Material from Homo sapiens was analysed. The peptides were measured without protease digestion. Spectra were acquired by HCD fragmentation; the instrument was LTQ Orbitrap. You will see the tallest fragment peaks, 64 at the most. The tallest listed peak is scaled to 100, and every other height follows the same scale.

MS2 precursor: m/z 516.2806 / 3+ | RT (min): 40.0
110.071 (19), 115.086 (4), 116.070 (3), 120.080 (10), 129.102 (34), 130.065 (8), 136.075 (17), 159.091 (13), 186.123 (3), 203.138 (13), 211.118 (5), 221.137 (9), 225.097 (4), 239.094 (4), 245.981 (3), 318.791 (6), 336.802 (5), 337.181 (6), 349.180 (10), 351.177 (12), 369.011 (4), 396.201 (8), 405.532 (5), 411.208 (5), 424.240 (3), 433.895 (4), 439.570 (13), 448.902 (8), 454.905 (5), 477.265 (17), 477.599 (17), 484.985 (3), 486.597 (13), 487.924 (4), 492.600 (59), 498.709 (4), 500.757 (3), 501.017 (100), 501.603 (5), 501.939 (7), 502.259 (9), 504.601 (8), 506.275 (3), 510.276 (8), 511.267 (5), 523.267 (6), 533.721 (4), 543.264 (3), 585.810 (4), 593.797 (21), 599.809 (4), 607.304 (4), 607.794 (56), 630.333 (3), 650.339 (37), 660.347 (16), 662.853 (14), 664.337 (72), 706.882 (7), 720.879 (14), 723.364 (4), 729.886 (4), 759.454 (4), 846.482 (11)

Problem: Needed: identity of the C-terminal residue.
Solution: The residue is alanine (A).

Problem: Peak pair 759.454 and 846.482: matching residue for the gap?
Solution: The spacing comes out at 87.028. That corresponds to serine (S), residue mass 87.032.

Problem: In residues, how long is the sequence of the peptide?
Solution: The peptide is 13 residues long.

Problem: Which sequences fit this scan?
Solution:
* ARGRMESTRWLLA - 99%

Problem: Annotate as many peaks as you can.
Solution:
159.09	immonium W
203.14	y2
211.12	b2-NH3
221.14	b4^2+
351.18	b6^2+
424.24	b4-NH3
492.60	y12^3+
510.28	prec-H2O^3+
523.27	b9^2+
607.30	b10-H2O^2+
607.79	b10-NH3^2+
660.35	y11^2+
664.34	b11-NH3^2+
720.88	b12-NH3^2+
729.89	y12-NH3^2+
759.45	y6
846.48	y7